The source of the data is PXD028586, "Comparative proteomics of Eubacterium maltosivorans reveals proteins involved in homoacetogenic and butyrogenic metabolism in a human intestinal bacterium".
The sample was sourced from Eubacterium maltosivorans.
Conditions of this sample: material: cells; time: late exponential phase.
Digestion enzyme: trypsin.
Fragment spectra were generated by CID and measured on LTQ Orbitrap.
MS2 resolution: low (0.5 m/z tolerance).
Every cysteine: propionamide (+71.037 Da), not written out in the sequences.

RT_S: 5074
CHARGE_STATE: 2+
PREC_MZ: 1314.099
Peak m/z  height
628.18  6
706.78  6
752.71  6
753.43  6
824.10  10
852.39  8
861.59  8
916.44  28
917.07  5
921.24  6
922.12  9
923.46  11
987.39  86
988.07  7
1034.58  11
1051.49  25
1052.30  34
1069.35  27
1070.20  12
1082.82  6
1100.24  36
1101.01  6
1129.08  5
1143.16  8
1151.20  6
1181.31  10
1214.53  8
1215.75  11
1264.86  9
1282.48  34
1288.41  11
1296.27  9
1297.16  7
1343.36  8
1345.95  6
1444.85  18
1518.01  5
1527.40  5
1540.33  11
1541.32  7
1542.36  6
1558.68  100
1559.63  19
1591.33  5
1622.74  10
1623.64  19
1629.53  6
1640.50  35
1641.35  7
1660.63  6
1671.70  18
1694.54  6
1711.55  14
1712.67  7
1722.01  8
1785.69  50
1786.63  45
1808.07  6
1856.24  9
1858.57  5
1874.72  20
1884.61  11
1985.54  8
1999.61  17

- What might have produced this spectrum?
  1. YYTAEDVNINTQDIAYM[Oxidation]QETTK [confident]

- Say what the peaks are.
  628.18 is b5, 753.43 is y6, 824.10 is b7-18, 916.44 is y7, 987.39 is y8, 1051.49 is b9-18, 1052.30 is b9-17, 1069.35 is b9, 1070.20 is b9 M+1, 1100.24 is y9, 1151.20 is y20^2, 1343.36 is y11, 1527.40 is b13, 1558.68 is y13, 1559.63 is y13 M+1, 1622.74 is b14-18, 1623.64 is b14-17, 1640.50 is b14, 1641.35 is b14 M+1, 1671.70 is y14, 1694.54 is b15-17, 1711.55 is b15, 1712.67 is b15 M+1, 1785.69 is y15, 1786.63 is y15 M+1, 1874.72 is b16, 1884.61 is y16, 1999.61 is y17

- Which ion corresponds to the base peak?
  That peak, m/z 1558.68, is y13: the last 13 residues (NTQDIAYMQETTK), charge 1+.

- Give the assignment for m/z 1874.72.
  You are looking at b16 at m/z 1874.72, which corresponds to the first 16 residues (YYTAEDVNINTQDIAY), charge 1+.

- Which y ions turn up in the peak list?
  y6, y7, y8, y9, y11, y13, y14, y15, y16, y17 and y20.